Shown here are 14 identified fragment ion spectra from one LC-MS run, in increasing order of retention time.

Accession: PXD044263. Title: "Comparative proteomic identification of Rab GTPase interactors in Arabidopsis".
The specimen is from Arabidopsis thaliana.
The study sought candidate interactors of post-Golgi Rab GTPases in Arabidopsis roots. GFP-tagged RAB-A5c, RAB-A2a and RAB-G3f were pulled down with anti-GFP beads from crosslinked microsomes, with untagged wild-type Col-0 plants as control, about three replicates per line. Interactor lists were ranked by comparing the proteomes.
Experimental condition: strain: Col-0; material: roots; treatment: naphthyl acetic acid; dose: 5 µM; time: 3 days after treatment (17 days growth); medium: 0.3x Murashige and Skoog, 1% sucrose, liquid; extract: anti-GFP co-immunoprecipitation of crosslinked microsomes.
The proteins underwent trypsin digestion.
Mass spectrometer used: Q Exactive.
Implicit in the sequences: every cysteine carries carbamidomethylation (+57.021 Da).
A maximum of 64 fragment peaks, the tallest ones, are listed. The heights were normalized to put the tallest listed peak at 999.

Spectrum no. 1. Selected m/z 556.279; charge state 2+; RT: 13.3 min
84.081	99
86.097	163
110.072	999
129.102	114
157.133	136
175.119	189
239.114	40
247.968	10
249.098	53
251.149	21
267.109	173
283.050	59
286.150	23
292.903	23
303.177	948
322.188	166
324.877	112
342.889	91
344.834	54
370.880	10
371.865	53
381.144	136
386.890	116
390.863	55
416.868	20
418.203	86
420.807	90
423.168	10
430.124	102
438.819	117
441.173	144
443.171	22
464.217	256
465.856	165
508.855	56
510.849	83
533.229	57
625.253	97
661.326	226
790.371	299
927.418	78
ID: ALHEKDDQR (99%)
Identified fragments:
84.081	99	immonium K-NH3
86.097	163	immonium L/I
110.072	999	immonium H
129.102	114	n/a
157.133	136	a_2
175.119	189	y_1
239.114	40	internal HE-CO
247.968	10	n/a
249.098	53	internal HE-H2O
251.149	21	internal LH
267.109	173	internal HE
283.050	59	n/a
286.150	23	y_2-NH3
292.903	23	n/a
303.177	948	y_2
322.188	166	b_3
324.877	112	n/a
342.889	91	n/a
344.834	54	n/a
370.880	10	n/a
371.865	53	n/a
381.144	136	n/a
386.890	116	n/a
390.863	55	n/a
416.868	20	n/a
418.203	86	y_3
420.807	90	n/a
423.168	10	n/a
430.124	102	n/a
438.819	117	n/a
441.173	144	n/a
443.171	22	n/a
464.217	256	y_7 2+
465.856	165	n/a
508.855	56	n/a
510.849	83	n/a
533.229	57	y_4
625.253	97	n/a
661.326	226	y_5
790.371	299	y_6
927.418	78	y_7

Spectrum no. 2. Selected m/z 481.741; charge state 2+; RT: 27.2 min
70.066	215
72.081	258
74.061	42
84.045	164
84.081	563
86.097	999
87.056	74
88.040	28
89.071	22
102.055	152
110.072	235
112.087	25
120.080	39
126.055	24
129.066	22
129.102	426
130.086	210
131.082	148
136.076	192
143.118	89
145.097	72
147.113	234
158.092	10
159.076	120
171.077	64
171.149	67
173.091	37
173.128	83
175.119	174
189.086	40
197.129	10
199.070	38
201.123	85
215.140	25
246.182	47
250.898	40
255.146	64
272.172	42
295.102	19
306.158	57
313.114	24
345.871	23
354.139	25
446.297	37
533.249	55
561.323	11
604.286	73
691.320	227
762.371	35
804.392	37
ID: SALSATCPR (99%)
Identified fragments:
70.066	215	immonium P
72.081	258	n/a
74.061	42	immonium T
84.045	164	n/a
84.081	563	n/a
86.097	999	immonium L/I
87.056	74	n/a
88.040	28	n/a
89.071	22	n/a
102.055	152	n/a
110.072	235	n/a
112.087	25	immonium R-NH3
120.080	39	n/a
126.055	24	n/a
129.066	22	n/a
129.102	426	n/a
130.086	210	n/a
131.082	148	a_2
136.076	192	n/a
143.118	89	n/a
145.097	72	n/a
147.113	234	n/a
158.092	10	y_1-NH3
159.076	120	b_2
171.077	64	n/a
171.149	67	n/a
173.091	37	n/a
173.128	83	n/a
175.119	174	y_1
189.086	40	n/a
197.129	10	n/a
199.070	38	n/a
201.123	85	n/a
215.140	25	n/a
246.182	47	n/a
250.898	40	n/a
255.146	64	y_2-NH3
272.172	42	y_2
295.102	19	n/a
306.158	57	n/a
313.114	24	n/a
345.871	23	n/a
354.139	25	n/a
446.297	37	n/a
533.249	55	y_4
561.323	11	n/a
604.286	73	y_5
691.320	227	n/a
762.371	35	n/a
804.392	37	n/a

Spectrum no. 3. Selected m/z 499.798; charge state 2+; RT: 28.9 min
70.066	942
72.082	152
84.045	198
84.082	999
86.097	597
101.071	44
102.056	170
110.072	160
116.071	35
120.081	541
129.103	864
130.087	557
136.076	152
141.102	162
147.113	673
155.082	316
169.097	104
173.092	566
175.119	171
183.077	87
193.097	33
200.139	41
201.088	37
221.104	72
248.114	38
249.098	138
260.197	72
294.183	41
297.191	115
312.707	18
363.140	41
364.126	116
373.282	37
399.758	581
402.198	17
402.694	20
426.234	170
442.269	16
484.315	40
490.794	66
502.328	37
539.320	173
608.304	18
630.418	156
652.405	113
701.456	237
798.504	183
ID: EAPAKEILK (99%)
Identified fragments:
70.066	942	immonium P
72.082	152	n/a
84.045	198	immonium E-H2O
84.082	999	immonium K-NH3
86.097	597	immonium L/I
101.071	44	n/a
102.056	170	a_1
110.072	160	n/a
116.071	35	n/a
120.081	541	n/a
129.103	864	y_1-H2O
130.087	557	y_1-NH3
136.076	152	n/a
141.102	162	internal AP-CO
147.113	673	y_1
155.082	316	n/a
169.097	104	internal AP
173.092	566	a_2
175.119	171	n/a
183.077	87	b_2-H2O
193.097	33	n/a
200.139	41	internal AK
201.088	37	b_2
221.104	72	n/a
248.114	38	n/a
249.098	138	n/a
260.197	72	y_2
294.183	41	n/a
297.191	115	internal PAK
312.707	18	n/a
363.140	41	n/a
364.126	116	n/a
373.282	37	y_3
399.758	581	y_7 2+
402.198	17	n/a
402.694	20	n/a
426.234	170	internal PAKE
442.269	16	internal AKEI
484.315	40	y_4-H2O
490.794	66	prec-H2O 2+
502.328	37	y_4
539.320	173	internal PAKEI
608.304	18	b_6-H2O
630.418	156	y_5
652.405	113	internal PAKEIL
701.456	237	y_6
798.504	183	y_7

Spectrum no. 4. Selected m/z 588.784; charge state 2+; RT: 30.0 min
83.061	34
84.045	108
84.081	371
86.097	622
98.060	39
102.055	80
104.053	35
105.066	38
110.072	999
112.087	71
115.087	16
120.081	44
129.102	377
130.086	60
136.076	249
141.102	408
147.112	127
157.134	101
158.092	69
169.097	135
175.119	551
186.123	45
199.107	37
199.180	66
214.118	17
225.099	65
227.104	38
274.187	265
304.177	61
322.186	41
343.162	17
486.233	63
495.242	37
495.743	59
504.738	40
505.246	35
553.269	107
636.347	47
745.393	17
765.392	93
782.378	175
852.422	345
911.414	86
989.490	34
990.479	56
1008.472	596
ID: APPESSNTAFR (99%)
Identified fragments:
83.061	34	n/a
84.045	108	immonium E-H2O
84.081	371	n/a
86.097	622	n/a
98.060	39	n/a
102.055	80	immonium E
104.053	35	n/a
105.066	38	n/a
110.072	999	n/a
112.087	71	immonium R-NH3
115.087	16	n/a
120.081	44	immonium F
129.102	377	n/a
130.086	60	n/a
136.076	249	n/a
141.102	408	a_2
147.112	127	n/a
157.134	101	n/a
158.092	69	y_1-NH3
169.097	135	b_2
175.119	551	y_1
186.123	45	n/a
199.107	37	n/a
199.180	66	n/a
214.118	17	n/a
225.099	65	n/a
227.104	38	n/a
274.187	265	n/a
304.177	61	y_2-H2O
322.186	41	y_2
343.162	17	n/a
486.233	63	n/a
495.242	37	n/a
495.743	59	n/a
504.738	40	y_9 2+
505.246	35	n/a
553.269	107	y_10 2+
636.347	47	n/a
745.393	17	n/a
765.392	93	n/a
782.378	175	y_7
852.422	345	n/a
911.414	86	y_8
989.490	34	n/a
990.479	56	n/a
1008.472	596	y_9

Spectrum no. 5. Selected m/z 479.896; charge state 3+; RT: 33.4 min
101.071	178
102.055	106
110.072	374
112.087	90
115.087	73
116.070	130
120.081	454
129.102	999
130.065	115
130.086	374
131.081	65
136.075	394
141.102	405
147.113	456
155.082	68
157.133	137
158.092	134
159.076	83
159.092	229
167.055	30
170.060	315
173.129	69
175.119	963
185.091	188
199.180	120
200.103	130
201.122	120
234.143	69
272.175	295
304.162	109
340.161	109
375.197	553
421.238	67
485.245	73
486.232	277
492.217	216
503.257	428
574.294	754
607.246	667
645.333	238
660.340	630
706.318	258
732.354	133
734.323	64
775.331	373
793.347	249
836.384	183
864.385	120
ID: DYRGDVSAAQAER (99%)
Identified fragments:
101.071	178	immonium Q
102.055	106	immonium E
110.072	374	n/a
112.087	90	immonium R-NH3
115.087	73	n/a
116.070	130	n/a
120.081	454	n/a
129.102	999	n/a
130.065	115	n/a
130.086	374	n/a
131.081	65	internal SA-CO
136.075	394	immonium Y
141.102	405	n/a
147.113	456	n/a
155.082	68	n/a
157.133	137	n/a
158.092	134	y_1-NH3
159.076	83	internal SA
159.092	229	n/a
167.055	30	n/a
170.060	315	n/a
173.129	69	n/a
175.119	963	y_1
185.091	188	n/a
199.180	120	n/a
200.103	130	internal AQ
201.122	120	n/a
234.143	69	n/a
272.175	295	n/a
304.162	109	y_2
340.161	109	n/a
375.197	553	y_3
421.238	67	n/a
485.245	73	y_4-H2O
486.232	277	y_4-NH3
492.217	216	b_4
503.257	428	y_4
574.294	754	y_5
607.246	667	b_5
645.333	238	y_6
660.340	630	n/a
706.318	258	b_6
732.354	133	n/a
734.323	64	n/a
775.331	373	b_7-H2O
793.347	249	b_7
836.384	183	n/a
864.385	120	b_8

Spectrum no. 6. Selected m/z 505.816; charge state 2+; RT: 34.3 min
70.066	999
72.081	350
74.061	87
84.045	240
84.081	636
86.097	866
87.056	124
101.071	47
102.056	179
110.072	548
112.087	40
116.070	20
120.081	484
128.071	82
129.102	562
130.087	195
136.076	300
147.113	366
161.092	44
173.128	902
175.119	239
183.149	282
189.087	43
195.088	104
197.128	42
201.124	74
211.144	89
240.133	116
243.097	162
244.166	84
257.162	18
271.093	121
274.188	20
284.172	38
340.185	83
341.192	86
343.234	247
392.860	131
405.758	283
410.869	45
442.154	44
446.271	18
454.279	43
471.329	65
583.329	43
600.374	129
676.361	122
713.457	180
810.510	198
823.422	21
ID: SLPLEKPVK (99%)
Identified fragments:
70.066	999	immonium P
72.081	350	immonium V
74.061	87	n/a
84.045	240	immonium E-H2O
84.081	636	immonium K-NH3
86.097	866	immonium L/I
87.056	124	n/a
101.071	47	n/a
102.056	179	immonium E
110.072	548	n/a
112.087	40	n/a
116.070	20	n/a
120.081	484	n/a
128.071	82	n/a
129.102	562	y_1-H2O
130.087	195	y_1-NH3
136.076	300	n/a
147.113	366	y_1
161.092	44	n/a
173.128	902	a_2
175.119	239	n/a
183.149	282	internal LP-CO
189.087	43	n/a
195.088	104	n/a
197.128	42	internal PV
201.124	74	b_2
211.144	89	internal LP
240.133	116	n/a
243.097	162	n/a
244.166	84	n/a
257.162	18	n/a
271.093	121	n/a
274.188	20	n/a
284.172	38	n/a
340.185	83	internal PLE
341.192	86	n/a
343.234	247	y_3
392.860	131	n/a
405.758	283	y_7 2+
410.869	45	n/a
442.154	44	n/a
446.271	18	n/a
454.279	43	n/a
471.329	65	y_4
583.329	43	n/a
600.374	129	y_5
676.361	122	n/a
713.457	180	y_6
810.510	198	y_7
823.422	21	n/a

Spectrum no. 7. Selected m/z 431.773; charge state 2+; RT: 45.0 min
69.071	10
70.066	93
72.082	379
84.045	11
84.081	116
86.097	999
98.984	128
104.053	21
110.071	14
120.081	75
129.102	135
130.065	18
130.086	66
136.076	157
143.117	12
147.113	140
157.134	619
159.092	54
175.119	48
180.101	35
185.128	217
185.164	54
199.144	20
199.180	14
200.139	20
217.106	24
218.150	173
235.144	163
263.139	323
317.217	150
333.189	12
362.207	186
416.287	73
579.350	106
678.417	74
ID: ALVYVVAK (99%)
Identified fragments:
69.071	10	n/a
70.066	93	n/a
72.082	379	immonium V
84.045	11	n/a
84.081	116	immonium K-NH3
86.097	999	immonium L/I
98.984	128	n/a
104.053	21	n/a
110.071	14	n/a
120.081	75	n/a
129.102	135	y_1-H2O
130.065	18	n/a
130.086	66	y_1-NH3
136.076	157	immonium Y
143.117	12	n/a
147.113	140	y_1
157.134	619	a_2
159.092	54	n/a
175.119	48	n/a
180.101	35	n/a
185.128	217	b_2
185.164	54	n/a
199.144	20	internal VV
199.180	14	n/a
200.139	20	y_2-H2O
217.106	24	n/a
218.150	173	y_2
235.144	163	internal VY-CO
263.139	323	internal VY
317.217	150	y_3
333.189	12	n/a
362.207	186	internal VYV
416.287	73	y_4
579.350	106	y_5
678.417	74	y_6

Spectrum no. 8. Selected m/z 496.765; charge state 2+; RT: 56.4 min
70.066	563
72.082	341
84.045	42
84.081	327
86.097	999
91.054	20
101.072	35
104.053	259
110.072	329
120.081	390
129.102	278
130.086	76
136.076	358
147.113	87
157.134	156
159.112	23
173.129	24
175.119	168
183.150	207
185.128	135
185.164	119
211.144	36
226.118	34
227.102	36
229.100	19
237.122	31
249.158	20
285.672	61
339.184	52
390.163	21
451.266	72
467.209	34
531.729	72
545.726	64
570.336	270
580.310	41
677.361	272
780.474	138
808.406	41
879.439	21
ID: LAMPEYLR (99%)
Identified fragments:
70.066	563	immonium P
72.082	341	n/a
84.045	42	immonium E-H2O
84.081	327	n/a
86.097	999	immonium L/I
91.054	20	n/a
101.072	35	n/a
104.053	259	immonium M
110.072	329	n/a
120.081	390	n/a
129.102	278	n/a
130.086	76	n/a
136.076	358	immonium Y
147.113	87	n/a
157.134	156	a_2
159.112	23	n/a
173.129	24	n/a
175.119	168	y_1
183.150	207	n/a
185.128	135	b_2
185.164	119	n/a
211.144	36	n/a
226.118	34	n/a
227.102	36	internal PE
229.100	19	internal MP
237.122	31	n/a
249.158	20	n/a
285.672	61	n/a
339.184	52	y_5 2+
390.163	21	internal PEY
451.266	72	y_3
467.209	34	n/a
531.729	72	n/a
545.726	64	n/a
570.336	270	n/a
580.310	41	y_4
677.361	272	y_5
780.474	138	n/a
808.406	41	y_6
879.439	21	y_7

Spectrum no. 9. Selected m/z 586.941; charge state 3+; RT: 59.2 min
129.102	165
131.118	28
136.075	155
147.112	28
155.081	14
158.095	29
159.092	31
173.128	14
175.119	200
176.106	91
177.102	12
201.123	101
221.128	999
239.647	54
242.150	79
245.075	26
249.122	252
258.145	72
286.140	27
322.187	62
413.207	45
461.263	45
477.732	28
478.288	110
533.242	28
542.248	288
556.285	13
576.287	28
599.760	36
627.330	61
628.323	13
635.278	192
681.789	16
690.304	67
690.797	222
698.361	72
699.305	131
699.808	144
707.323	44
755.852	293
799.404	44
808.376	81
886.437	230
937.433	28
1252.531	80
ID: TFLQADEETMDRFR (99%)
Identified fragments:
129.102	165	n/a
131.118	28	n/a
136.075	155	n/a
147.112	28	n/a
155.081	14	n/a
158.095	29	y_1-NH3
159.092	31	n/a
173.128	14	n/a
175.119	200	y_1
176.106	91	n/a
177.102	12	n/a
201.123	101	n/a
221.128	999	a_2
239.647	54	y_3 2+
242.150	79	internal LQ
245.075	26	internal DE
249.122	252	b_2
258.145	72	n/a
286.140	27	n/a
322.187	62	y_2
413.207	45	y_6 2+
461.263	45	y_3-NH3
477.732	28	y_7 2+
478.288	110	y_3
533.242	28	y_8-H2O 2+
542.248	288	y_8 2+
556.285	13	n/a
576.287	28	y_4-NH3
599.760	36	y_9 2+
627.330	61	n/a
628.323	13	n/a
635.278	192	y_10 2+
681.789	16	n/a
690.304	67	y_11-H2O 2+
690.797	222	y_11-NH3 2+
698.361	72	n/a
699.305	131	y_11 2+
699.808	144	y_11 2+ M+1
707.323	44	y_5-NH3
755.852	293	y_12 2+
799.404	44	n/a
808.376	81	y_6-NH3
886.437	230	n/a
937.433	28	y_7-NH3
1252.531	80	y_10-NH3

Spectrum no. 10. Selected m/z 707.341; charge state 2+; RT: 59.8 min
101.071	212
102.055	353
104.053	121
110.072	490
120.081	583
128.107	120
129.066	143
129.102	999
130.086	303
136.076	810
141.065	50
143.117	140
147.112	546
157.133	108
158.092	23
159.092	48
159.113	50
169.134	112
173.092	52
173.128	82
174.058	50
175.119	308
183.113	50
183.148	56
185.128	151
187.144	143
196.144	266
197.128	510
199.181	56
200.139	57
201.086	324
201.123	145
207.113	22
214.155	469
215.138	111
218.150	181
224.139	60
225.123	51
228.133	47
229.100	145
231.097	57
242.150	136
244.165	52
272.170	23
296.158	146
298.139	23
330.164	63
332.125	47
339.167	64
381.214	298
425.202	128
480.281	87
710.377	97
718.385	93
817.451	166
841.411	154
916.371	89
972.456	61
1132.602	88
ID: QLAEMMTEVYAK (99%)
Identified fragments:
101.071	212	a_1
102.055	353	immonium E
104.053	121	immonium M
110.072	490	n/a
120.081	583	n/a
128.107	120	n/a
129.066	143	n/a
129.102	999	y_1-H2O
130.086	303	y_1-NH3
136.076	810	immonium Y
141.065	50	n/a
143.117	140	n/a
147.112	546	y_1
157.133	108	n/a
158.092	23	n/a
159.092	48	n/a
159.113	50	n/a
169.134	112	n/a
173.092	52	n/a
173.128	82	n/a
174.058	50	n/a
175.119	308	n/a
183.113	50	n/a
183.148	56	n/a
185.128	151	n/a
187.144	143	n/a
196.144	266	n/a
197.128	510	n/a
199.181	56	n/a
200.139	57	y_2-H2O
201.086	324	n/a
201.123	145	y_2-NH3
207.113	22	n/a
214.155	469	a_2
215.138	111	n/a
218.150	181	y_2
224.139	60	b_2-H2O
225.123	51	b_2-NH3
228.133	47	n/a
229.100	145	n/a
231.097	57	n/a
242.150	136	b_2
244.165	52	n/a
272.170	23	n/a
296.158	146	b_3-NH3
298.139	23	n/a
330.164	63	internal TEV
332.125	47	internal AEM
339.167	64	n/a
381.214	298	y_3
425.202	128	b_4-NH3
480.281	87	y_4
710.377	97	y_6
718.385	93	n/a
817.451	166	n/a
841.411	154	y_7
916.371	89	n/a
972.456	61	y_8
1132.602	88	n/a

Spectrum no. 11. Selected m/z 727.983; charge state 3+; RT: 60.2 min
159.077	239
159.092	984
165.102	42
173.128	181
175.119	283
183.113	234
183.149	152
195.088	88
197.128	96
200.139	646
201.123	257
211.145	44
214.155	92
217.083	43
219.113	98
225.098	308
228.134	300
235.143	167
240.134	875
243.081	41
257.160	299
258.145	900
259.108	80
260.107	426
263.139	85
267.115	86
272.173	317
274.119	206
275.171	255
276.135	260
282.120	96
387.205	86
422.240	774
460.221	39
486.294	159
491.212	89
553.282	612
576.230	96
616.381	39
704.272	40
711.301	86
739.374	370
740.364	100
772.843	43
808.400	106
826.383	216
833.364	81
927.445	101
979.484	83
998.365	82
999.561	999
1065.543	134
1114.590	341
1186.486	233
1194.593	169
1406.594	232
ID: GTVYMSHGYGSDTSWMFQK (99%)
Identified fragments:
159.077	239	b_2
159.092	984	immonium W
165.102	42	n/a
173.128	181	n/a
175.119	283	n/a
183.113	234	n/a
183.149	152	n/a
195.088	88	n/a
197.128	96	n/a
200.139	646	n/a
201.123	257	n/a
211.145	44	n/a
214.155	92	n/a
217.083	43	n/a
219.113	98	n/a
225.098	308	n/a
228.134	300	n/a
235.143	167	n/a
240.134	875	b_3-H2O
243.081	41	n/a
257.160	299	y_2-H2O
258.145	900	b_3
259.108	80	n/a
260.107	426	n/a
263.139	85	n/a
267.115	86	n/a
272.173	317	n/a
274.119	206	n/a
275.171	255	y_2
276.135	260	n/a
282.120	96	internal SHG
387.205	86	n/a
422.240	774	y_3
460.221	39	n/a
486.294	159	n/a
491.212	89	n/a
553.282	612	y_4
576.230	96	n/a
616.381	39	n/a
704.272	40	n/a
711.301	86	n/a
739.374	370	n/a
740.364	100	n/a
772.843	43	n/a
808.400	106	n/a
826.383	216	y_6
833.364	81	b_8
927.445	101	y_7
979.484	83	n/a
998.365	82	n/a
999.561	999	n/a
1065.543	134	n/a
1114.590	341	n/a
1186.486	233	n/a
1194.593	169	n/a
1406.594	232	y_12

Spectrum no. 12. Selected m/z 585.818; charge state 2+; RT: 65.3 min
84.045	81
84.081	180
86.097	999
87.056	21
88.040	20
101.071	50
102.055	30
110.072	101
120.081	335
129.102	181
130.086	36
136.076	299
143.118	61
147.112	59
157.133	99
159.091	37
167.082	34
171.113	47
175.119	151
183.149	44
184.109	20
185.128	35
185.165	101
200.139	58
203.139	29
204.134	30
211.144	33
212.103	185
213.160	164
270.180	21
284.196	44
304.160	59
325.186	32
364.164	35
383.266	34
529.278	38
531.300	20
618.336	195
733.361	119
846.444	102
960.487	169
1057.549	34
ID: IPNLDSGLWR (99%)
Identified fragments:
84.045	81	n/a
84.081	180	n/a
86.097	999	immonium L/I
87.056	21	immonium N
88.040	20	immonium D
101.071	50	n/a
102.055	30	n/a
110.072	101	n/a
120.081	335	n/a
129.102	181	n/a
130.086	36	n/a
136.076	299	n/a
143.118	61	internal GL-CO
147.112	59	n/a
157.133	99	n/a
159.091	37	immonium W
167.082	34	n/a
171.113	47	internal GL
175.119	151	y_1
183.149	44	a_2
184.109	20	internal PN-CO
185.128	35	n/a
185.165	101	n/a
200.139	58	n/a
203.139	29	n/a
204.134	30	n/a
211.144	33	b_2
212.103	185	internal PN
213.160	164	n/a
270.180	21	n/a
284.196	44	n/a
304.160	59	n/a
325.186	32	b_3
364.164	35	n/a
383.266	34	n/a
529.278	38	y_9 2+
531.300	20	y_4
618.336	195	y_5
733.361	119	y_6
846.444	102	y_7
960.487	169	y_8
1057.549	34	y_9

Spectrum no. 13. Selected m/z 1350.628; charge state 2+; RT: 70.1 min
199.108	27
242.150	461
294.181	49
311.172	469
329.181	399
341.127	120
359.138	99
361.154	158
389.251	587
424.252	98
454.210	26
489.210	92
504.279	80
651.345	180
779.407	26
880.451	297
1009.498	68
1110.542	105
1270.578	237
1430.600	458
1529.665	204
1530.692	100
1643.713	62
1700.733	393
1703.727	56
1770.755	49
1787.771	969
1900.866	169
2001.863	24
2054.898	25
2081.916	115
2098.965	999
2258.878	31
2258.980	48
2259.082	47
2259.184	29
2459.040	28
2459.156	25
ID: IQSLCPTISGNVCCTETQFDTLR (99%)
Identified fragments:
199.108	27	internal PT
242.150	461	b_2
294.181	49	n/a
311.172	469	b_3-H2O
329.181	399	b_3
341.127	120	internal CPT-H2O
359.138	99	internal CPT
361.154	158	internal SLC
389.251	587	y_3
424.252	98	b_4-H2O
454.210	26	n/a
489.210	92	internal QSLC
504.279	80	y_4
651.345	180	y_5
779.407	26	y_6
880.451	297	y_7
1009.498	68	y_8
1110.542	105	y_9
1270.578	237	y_10
1430.600	458	y_11
1529.665	204	y_12
1530.692	100	n/a
1643.713	62	y_13
1700.733	393	y_14
1703.727	56	n/a
1770.755	49	y_15-NH3
1787.771	969	y_15
1900.866	169	y_16
2001.863	24	n/a
2054.898	25	n/a
2081.916	115	y_18-NH3
2098.965	999	y_18
2258.878	31	n/a
2258.980	48	y_19
2259.082	47	n/a
2259.184	29	n/a
2459.040	28	n/a
2459.156	25	n/a

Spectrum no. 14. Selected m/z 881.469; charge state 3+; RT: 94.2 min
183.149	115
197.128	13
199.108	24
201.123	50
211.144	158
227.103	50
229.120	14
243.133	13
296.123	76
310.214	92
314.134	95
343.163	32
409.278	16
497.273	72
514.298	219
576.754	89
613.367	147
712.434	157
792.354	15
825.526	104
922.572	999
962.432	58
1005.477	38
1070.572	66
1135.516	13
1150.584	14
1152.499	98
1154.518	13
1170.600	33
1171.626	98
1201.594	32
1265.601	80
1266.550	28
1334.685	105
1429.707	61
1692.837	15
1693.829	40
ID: IDDEYRVNM(ox)ILDNLPLVVPIER (90%)
Identified fragments:
183.149	115	internal LP-CO
197.128	13	internal VP
199.108	24	n/a
201.123	50	a_2
211.144	158	internal LP
227.103	50	n/a
229.120	14	b_2
243.133	13	internal IE
296.123	76	n/a
310.214	92	internal PLV
314.134	95	n/a
343.163	32	internal LDN
409.278	16	internal PLVV
497.273	72	y_4-NH3
514.298	219	y_4
576.754	89	b_9 2+
613.367	147	y_5
712.434	157	y_6
792.354	15	b_6
825.526	104	y_7
922.572	999	y_8
962.432	58	n/a
1005.477	38	n/a
1070.572	66	n/a
1135.516	13	n/a
1150.584	14	n/a
1152.499	98	b_9
1154.518	13	n/a
1170.600	33	n/a
1171.626	98	n/a
1201.594	32	n/a
1265.601	80	n/a
1266.550	28	n/a
1334.685	105	n/a
1429.707	61	n/a
1692.837	15	n/a
1693.829	40	n/a